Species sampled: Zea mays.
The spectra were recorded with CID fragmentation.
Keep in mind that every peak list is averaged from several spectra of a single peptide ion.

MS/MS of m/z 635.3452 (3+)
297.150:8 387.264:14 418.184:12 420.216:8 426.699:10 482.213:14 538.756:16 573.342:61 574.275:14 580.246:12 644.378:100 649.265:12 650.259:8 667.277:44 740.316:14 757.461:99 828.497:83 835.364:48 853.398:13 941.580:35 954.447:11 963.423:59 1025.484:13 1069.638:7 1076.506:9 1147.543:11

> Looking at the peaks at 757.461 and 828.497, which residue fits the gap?
A gap of 71.036 fits alanine (A), residue mass 71.037.

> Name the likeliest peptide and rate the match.
* KYQC[Carbamidomethyl]SPAQLALAWVLR, probability 0.99

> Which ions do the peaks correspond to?
387.26 → y3
573.34 → y4
644.38 → y5
757.46 → y6
828.50 → y7
941.58 → y8
1069.64 → y9
420.22 → b3
580.25 → b4
667.28 → b5
835.36 → b7
418.18 → b7^2
963.42 → b8
482.21 → b8^2
1076.51 → b9
538.76 → b9^2
1147.54 → b10
574.28 → b10^2
649.27 → b5-18
650.26 → b5-17
297.15 → int PAQ

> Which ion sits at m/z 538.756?
That peak, m/z 538.756, is b9^2: the first 9 residues (KYQCSPAQL), charge 2+.

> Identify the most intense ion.
m/z 644.378 corresponds to y5, i.e. the last 5 residues (AWVLR), charge 1+.

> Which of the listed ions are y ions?
y3, y4, y5, y6, y7, y8 and y9.